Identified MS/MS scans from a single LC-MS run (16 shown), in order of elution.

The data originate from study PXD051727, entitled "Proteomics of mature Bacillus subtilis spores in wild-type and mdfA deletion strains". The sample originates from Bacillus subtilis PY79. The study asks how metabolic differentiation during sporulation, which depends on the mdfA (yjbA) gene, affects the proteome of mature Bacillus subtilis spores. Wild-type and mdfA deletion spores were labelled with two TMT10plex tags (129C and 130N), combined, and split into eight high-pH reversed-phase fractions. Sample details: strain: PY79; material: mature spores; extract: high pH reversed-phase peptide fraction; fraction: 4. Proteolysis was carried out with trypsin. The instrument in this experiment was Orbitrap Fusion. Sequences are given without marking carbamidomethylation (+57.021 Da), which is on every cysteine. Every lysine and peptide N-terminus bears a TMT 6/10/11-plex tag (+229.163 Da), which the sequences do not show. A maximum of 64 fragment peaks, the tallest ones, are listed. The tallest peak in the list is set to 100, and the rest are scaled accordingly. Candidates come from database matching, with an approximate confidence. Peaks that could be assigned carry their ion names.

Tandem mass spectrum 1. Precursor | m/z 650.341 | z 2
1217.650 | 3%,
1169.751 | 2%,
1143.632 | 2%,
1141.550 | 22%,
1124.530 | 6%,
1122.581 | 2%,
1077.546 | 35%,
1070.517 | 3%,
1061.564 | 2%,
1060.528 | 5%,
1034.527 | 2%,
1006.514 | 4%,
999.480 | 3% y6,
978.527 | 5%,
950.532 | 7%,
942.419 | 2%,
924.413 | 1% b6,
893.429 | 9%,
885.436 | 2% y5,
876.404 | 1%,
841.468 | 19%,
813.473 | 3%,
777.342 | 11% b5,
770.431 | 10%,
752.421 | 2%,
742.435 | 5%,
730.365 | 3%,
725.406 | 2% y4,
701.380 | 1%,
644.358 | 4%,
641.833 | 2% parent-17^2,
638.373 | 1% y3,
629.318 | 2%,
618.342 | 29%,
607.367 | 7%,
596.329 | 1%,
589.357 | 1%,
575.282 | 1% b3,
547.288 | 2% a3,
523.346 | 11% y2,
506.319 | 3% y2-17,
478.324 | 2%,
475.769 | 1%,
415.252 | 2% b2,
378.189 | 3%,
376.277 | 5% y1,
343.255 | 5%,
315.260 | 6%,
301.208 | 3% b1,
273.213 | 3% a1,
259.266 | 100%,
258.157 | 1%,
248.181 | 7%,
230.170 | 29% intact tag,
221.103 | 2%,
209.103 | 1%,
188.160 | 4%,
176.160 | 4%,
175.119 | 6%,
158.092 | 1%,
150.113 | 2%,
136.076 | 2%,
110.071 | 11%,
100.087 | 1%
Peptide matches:
1. ANCSDFK [90%]
Residues the ladder does not order: none

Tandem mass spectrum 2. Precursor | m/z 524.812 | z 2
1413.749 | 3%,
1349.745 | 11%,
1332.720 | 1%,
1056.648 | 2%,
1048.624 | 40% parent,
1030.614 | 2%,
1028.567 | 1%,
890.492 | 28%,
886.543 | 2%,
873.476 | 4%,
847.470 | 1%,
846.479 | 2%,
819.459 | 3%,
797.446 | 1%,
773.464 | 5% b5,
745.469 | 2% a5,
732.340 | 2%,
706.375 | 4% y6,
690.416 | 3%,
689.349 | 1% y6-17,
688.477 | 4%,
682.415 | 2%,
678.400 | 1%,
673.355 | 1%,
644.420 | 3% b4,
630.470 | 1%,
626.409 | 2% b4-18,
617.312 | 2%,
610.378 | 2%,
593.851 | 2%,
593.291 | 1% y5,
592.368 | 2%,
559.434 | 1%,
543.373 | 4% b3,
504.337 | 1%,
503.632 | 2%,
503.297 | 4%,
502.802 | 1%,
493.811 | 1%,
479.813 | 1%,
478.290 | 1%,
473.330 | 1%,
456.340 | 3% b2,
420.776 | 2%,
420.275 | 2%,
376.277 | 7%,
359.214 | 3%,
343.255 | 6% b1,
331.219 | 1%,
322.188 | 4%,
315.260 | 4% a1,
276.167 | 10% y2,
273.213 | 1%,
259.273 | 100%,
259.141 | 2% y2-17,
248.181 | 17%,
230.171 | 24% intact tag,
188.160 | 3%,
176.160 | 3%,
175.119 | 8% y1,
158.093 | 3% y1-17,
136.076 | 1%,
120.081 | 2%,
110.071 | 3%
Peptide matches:
1. LISTETR [99%]
Residues the ladder does not order: none

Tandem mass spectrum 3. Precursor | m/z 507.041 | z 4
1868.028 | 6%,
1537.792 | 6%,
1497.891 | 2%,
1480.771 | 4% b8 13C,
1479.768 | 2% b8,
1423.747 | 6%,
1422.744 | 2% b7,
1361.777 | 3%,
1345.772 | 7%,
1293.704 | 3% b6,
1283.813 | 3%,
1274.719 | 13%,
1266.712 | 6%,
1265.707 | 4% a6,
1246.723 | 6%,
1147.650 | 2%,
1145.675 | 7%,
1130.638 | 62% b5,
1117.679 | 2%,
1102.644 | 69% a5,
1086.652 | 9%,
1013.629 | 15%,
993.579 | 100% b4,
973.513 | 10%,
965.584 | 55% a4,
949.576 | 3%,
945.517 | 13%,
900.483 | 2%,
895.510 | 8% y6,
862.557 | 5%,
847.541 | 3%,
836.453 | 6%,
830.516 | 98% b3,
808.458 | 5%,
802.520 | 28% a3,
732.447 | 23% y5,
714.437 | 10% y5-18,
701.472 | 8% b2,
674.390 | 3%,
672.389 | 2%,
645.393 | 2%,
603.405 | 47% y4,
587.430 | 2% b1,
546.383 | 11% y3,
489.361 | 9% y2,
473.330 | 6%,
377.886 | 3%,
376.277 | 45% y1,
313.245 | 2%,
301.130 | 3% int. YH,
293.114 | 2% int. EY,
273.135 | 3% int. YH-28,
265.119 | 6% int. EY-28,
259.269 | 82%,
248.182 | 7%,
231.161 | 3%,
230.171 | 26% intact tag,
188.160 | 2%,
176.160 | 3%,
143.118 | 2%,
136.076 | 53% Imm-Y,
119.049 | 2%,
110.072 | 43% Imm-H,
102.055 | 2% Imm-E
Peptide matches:
1. KNEYHYEGGIK [99%]
Residues the ladder does not order: none

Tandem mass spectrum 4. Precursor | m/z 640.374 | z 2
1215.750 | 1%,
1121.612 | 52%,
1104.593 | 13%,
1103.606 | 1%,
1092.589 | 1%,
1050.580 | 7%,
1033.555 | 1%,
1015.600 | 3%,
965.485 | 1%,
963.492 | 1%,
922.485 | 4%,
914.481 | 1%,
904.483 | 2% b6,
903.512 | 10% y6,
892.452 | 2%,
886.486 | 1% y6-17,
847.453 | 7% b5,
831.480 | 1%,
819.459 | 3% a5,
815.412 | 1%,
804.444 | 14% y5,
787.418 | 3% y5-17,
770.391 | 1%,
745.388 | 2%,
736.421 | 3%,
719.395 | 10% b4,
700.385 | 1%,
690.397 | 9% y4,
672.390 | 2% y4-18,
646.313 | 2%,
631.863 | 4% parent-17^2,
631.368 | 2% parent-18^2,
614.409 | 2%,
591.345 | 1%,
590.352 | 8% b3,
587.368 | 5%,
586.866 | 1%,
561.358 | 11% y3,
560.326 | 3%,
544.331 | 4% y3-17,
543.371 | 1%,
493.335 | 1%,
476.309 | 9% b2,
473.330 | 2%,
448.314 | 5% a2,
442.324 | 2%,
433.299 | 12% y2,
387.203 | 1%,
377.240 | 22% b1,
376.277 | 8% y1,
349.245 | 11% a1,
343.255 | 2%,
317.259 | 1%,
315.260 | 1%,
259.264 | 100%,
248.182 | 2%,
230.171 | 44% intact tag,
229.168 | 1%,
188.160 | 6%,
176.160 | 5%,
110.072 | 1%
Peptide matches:
1. FVNEQGK [99%]
Residues the ladder does not order: none

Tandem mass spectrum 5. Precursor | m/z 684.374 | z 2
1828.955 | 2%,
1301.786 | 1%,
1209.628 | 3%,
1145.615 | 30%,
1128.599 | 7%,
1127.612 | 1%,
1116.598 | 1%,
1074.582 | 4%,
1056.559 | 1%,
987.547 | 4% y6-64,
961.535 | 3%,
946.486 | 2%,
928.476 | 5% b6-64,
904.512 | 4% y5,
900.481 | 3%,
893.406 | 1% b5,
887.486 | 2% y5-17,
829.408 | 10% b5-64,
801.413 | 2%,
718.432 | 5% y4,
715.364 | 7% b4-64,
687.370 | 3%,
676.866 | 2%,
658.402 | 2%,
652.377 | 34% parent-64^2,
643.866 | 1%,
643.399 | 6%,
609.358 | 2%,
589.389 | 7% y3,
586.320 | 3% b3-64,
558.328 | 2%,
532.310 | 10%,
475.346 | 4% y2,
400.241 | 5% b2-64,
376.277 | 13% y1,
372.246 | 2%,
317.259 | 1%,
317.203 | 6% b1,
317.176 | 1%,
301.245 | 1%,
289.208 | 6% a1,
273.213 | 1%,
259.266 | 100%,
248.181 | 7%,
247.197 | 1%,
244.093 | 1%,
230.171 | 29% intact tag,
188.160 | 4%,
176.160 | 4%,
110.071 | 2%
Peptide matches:
1. SM[Oxidation]WENVK [90%]
Residues the ladder does not order: none

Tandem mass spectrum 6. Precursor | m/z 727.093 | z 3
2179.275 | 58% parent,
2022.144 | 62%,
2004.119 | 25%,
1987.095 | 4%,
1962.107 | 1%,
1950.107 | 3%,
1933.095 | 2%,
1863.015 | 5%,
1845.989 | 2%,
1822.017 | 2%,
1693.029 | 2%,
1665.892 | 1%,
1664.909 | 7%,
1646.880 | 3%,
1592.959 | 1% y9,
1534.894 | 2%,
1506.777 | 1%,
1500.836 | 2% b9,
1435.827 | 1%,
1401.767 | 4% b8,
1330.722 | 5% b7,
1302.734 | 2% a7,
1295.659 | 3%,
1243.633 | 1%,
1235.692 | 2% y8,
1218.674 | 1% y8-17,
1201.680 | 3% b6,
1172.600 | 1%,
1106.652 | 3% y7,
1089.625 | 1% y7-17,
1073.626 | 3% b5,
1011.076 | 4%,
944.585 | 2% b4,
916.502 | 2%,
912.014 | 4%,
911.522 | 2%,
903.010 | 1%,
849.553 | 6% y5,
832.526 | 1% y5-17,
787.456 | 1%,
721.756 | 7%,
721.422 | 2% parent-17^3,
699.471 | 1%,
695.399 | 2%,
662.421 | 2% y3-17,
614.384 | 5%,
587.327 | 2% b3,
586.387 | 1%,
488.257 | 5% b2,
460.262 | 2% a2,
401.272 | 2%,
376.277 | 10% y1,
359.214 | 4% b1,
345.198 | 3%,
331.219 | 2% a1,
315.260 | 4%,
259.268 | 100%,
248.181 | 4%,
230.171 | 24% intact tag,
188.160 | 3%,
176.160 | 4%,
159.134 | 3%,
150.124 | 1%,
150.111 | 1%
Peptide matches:
1. EEVKEQEAVFRK [90%]
Residues the ladder does not order: F10-R11

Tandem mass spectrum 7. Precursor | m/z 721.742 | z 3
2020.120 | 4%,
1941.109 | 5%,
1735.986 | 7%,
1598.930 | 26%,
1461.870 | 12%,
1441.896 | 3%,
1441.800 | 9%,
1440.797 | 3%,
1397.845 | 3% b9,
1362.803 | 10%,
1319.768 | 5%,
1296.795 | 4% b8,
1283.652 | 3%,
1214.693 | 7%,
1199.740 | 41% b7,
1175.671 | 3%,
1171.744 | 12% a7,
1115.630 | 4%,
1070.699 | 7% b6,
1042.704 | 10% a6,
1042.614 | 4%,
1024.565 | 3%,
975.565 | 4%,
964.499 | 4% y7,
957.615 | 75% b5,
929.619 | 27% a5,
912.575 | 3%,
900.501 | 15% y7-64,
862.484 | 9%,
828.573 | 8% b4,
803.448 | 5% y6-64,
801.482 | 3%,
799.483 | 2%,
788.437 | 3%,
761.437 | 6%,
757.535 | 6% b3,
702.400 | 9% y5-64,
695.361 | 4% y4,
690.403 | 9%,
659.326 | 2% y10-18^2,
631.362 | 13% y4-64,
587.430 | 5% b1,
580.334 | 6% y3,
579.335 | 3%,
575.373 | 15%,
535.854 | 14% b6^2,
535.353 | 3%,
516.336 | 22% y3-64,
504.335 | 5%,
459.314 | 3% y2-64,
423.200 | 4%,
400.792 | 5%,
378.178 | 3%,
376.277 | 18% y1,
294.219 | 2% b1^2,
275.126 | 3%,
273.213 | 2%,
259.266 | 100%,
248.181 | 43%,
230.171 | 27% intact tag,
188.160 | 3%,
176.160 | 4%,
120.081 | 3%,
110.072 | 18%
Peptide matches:
1. KLGAEIEPTADGM[Oxidation]K [90%]
Residues the ladder does not order: L2-G3, G12-M13

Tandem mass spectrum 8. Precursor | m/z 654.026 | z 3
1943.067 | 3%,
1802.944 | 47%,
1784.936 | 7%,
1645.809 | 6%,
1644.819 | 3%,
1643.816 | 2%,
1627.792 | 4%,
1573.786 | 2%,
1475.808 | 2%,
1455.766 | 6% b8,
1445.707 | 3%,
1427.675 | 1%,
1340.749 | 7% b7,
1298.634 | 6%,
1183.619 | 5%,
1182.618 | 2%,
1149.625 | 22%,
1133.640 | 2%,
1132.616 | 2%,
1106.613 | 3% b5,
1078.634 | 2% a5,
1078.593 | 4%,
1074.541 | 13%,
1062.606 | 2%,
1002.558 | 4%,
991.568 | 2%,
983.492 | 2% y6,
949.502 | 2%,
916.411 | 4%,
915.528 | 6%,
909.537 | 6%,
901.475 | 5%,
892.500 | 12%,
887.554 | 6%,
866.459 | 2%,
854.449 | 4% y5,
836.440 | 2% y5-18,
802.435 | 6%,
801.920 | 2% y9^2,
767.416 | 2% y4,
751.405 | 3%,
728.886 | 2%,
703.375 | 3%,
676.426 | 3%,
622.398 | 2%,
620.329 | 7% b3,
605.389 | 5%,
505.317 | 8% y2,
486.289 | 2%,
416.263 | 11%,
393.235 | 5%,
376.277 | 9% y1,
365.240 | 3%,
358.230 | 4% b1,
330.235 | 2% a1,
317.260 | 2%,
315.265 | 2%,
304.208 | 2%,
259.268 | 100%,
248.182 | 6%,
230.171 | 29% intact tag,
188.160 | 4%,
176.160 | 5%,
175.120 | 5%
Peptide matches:
1. QFDKESFDEK [90%]
Residues the ladder does not order: F2-D3

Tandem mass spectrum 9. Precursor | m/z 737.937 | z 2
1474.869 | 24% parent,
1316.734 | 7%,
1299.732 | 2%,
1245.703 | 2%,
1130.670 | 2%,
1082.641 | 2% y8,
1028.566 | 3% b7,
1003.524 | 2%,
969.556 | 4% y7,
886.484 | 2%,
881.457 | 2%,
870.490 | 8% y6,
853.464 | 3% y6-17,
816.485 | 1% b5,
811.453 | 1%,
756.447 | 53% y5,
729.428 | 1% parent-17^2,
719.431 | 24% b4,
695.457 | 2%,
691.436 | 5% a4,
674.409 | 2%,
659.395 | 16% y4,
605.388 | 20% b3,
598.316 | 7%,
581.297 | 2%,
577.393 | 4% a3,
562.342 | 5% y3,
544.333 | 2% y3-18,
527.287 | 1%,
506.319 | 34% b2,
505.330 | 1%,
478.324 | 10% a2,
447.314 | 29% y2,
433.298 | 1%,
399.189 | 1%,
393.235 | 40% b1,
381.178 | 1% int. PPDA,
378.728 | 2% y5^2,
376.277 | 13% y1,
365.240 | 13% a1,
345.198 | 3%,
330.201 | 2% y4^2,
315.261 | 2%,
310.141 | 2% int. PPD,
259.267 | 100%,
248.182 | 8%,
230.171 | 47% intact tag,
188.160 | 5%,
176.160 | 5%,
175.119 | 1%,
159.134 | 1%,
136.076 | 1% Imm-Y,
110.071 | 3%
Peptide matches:
1. YIVNPPDAK [99%]
Residues the ladder does not order: none

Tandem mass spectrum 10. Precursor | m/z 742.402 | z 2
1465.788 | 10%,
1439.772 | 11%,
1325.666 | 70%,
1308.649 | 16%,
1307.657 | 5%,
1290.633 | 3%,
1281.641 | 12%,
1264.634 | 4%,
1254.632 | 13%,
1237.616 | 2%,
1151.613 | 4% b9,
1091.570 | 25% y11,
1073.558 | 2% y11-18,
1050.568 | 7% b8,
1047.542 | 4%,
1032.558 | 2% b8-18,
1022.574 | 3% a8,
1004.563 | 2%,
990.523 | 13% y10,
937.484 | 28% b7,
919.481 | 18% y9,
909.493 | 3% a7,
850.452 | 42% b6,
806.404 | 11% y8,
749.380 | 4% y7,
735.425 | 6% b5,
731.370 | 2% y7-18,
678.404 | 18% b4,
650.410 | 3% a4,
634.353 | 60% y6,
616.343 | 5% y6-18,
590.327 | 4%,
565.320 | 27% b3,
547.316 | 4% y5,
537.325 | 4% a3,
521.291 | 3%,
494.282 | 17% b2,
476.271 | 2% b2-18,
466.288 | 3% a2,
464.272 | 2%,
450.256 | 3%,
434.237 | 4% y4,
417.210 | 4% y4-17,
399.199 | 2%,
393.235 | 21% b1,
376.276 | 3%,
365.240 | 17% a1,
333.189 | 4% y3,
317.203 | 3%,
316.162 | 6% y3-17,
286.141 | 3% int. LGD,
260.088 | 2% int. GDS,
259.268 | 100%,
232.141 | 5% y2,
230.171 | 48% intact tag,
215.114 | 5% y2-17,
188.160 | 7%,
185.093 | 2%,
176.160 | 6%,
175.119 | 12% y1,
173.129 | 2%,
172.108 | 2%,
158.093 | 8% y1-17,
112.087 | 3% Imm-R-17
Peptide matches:
1. YTALGDSLTTGR [99%]
Residues the ladder does not order: none

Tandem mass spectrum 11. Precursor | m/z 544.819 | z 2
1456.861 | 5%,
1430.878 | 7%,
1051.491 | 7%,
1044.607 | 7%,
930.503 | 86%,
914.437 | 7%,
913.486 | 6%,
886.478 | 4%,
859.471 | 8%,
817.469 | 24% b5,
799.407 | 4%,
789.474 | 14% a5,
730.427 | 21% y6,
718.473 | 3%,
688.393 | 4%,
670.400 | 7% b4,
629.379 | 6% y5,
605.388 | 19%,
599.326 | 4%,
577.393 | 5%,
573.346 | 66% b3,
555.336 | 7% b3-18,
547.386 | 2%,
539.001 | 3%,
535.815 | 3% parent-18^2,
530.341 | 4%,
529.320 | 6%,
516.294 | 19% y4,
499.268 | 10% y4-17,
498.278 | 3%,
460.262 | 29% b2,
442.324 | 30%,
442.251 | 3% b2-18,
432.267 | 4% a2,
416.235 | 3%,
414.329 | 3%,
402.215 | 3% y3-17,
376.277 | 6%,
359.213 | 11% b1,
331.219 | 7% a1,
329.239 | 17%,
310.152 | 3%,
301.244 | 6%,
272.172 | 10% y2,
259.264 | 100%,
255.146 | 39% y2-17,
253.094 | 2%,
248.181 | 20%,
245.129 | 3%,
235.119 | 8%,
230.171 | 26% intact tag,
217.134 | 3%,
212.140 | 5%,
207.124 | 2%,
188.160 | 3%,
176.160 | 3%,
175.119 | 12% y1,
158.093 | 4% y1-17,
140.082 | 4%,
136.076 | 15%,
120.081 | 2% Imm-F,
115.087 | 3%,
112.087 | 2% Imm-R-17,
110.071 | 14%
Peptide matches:
1. ETIPFPR [99%]
Residues the ladder does not order: none

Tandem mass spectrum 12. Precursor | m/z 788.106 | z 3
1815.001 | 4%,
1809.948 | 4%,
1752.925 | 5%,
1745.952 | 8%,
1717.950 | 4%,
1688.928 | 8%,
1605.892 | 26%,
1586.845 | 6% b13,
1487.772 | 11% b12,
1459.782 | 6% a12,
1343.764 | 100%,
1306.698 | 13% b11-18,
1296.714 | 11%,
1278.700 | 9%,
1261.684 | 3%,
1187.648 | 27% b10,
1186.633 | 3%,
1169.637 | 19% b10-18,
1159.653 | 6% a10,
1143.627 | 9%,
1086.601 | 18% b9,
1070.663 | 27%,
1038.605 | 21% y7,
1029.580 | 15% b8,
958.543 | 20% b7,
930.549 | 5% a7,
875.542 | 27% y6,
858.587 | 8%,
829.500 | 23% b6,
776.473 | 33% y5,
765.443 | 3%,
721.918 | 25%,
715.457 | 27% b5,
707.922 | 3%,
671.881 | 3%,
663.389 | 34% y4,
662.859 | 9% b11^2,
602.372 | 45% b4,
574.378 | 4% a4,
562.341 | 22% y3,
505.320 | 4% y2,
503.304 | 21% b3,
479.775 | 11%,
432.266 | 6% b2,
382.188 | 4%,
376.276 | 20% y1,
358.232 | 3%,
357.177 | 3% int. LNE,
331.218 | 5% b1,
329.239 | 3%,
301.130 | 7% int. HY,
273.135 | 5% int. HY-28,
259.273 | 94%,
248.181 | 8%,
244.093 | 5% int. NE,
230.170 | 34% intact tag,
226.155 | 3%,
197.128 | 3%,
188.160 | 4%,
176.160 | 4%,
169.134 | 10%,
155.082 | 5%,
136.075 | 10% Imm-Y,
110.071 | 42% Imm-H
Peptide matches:
1. TTAVLNEAGTHYVLTGEK [99%]
Residues the ladder does not order: none

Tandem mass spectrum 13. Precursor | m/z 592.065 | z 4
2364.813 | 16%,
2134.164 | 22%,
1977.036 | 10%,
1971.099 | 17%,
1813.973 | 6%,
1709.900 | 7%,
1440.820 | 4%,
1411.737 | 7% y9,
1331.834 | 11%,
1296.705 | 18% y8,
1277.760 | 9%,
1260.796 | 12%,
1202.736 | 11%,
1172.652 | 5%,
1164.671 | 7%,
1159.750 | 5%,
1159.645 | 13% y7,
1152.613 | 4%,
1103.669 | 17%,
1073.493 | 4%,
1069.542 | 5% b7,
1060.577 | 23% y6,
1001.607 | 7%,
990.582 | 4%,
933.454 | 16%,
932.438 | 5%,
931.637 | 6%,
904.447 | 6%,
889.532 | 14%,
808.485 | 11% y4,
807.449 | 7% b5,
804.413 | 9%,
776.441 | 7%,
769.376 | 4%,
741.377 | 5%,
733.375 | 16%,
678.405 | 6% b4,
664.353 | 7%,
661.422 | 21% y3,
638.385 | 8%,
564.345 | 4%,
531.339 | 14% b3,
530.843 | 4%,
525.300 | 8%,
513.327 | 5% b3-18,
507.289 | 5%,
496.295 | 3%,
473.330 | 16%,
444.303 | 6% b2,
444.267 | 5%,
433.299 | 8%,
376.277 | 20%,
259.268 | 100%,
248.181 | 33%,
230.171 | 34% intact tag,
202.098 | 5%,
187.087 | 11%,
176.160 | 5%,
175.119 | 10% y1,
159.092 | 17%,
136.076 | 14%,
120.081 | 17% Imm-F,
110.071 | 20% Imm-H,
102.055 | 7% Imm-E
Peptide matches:
1. TISFEFDHVHDFKER [99%]
Residues the ladder does not order: T1-I2, H10-D11, K13-E14

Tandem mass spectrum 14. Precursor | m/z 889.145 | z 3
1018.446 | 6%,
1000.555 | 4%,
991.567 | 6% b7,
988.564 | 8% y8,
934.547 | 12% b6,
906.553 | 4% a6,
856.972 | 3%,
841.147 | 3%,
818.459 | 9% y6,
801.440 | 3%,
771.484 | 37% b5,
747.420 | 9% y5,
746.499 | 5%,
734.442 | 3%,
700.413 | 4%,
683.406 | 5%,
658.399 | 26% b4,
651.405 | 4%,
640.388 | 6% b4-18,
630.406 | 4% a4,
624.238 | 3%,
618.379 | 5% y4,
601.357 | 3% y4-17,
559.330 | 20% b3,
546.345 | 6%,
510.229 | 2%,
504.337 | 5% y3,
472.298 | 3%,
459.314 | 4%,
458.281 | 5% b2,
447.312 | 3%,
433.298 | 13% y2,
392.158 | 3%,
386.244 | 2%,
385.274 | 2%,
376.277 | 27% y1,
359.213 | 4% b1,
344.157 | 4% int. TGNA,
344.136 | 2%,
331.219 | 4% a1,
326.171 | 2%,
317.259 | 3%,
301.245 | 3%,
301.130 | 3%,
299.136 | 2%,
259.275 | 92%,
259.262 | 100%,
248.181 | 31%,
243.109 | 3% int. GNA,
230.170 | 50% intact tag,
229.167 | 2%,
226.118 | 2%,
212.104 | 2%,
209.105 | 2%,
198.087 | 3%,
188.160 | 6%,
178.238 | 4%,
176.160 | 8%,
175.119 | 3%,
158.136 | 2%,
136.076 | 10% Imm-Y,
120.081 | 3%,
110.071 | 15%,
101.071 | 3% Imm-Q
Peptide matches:
1. EVTVLYGSQTGNAQGLAENAGK [99%]
Residues the ladder does not order: S8-Q14, G15-L16

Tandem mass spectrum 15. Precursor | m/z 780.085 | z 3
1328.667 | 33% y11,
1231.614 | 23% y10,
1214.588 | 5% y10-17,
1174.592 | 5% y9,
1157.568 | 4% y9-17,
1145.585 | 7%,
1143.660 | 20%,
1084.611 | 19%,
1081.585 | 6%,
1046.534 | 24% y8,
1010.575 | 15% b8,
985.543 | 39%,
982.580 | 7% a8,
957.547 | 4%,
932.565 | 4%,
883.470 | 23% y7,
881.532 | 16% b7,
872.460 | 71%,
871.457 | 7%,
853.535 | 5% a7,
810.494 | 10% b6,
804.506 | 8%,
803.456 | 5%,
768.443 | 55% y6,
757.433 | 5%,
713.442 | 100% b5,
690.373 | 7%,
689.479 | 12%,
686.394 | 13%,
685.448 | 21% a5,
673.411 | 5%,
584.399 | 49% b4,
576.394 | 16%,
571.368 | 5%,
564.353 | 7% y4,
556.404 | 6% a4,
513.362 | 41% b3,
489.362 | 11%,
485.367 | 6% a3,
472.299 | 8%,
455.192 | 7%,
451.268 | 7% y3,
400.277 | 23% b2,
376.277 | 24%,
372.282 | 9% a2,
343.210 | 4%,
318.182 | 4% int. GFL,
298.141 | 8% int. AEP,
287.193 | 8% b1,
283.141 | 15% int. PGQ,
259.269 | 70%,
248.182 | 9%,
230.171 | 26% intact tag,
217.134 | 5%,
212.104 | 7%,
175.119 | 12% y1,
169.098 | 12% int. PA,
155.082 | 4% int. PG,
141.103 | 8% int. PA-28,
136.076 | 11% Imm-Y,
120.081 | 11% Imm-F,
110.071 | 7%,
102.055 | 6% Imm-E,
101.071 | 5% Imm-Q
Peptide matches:
1. GLLAEPAEPGQYDGFLYLR [99%]
Residues the ladder does not order: G14-F15, Y17-L18
Probable second peptide in the scan: LEVDADLVIPNQDLSLK/3 at m/z 780.79, with y1 376.277, b2 472.299, y2 489.362, b3 571.368, y3 576.394, b4 686.394, y4 689.479, b5 757.433, y5 804.506, b6 872.460, y6 932.565, b7 985.543, b8 1084.611, y8 1143.660

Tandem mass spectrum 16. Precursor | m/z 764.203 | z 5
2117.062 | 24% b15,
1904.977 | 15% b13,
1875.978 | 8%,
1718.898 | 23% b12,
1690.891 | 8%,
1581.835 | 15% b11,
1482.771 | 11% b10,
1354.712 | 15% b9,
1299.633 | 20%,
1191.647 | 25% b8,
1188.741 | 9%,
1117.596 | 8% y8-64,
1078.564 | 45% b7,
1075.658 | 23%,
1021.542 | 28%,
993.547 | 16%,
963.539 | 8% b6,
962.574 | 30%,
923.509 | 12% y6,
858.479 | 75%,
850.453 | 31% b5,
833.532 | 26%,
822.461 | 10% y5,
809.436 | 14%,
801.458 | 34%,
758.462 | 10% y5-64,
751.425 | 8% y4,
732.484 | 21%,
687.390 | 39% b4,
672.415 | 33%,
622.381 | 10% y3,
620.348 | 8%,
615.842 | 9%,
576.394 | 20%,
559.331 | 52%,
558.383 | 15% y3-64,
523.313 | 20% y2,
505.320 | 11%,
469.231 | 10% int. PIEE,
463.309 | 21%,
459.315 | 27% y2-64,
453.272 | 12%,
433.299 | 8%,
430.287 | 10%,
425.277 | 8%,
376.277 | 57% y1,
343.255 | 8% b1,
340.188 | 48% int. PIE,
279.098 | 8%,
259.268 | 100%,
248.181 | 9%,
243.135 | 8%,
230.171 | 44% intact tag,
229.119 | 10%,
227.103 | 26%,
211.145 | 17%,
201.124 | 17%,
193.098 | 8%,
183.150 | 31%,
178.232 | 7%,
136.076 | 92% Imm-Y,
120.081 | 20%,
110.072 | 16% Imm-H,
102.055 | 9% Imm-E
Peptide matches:
1. LQTDYIDLYQVHWPDPLVPIEETAEVM[Oxidation]K [99%]
Residues the ladder does not order: Q2-D4, P14-D15, P16-E22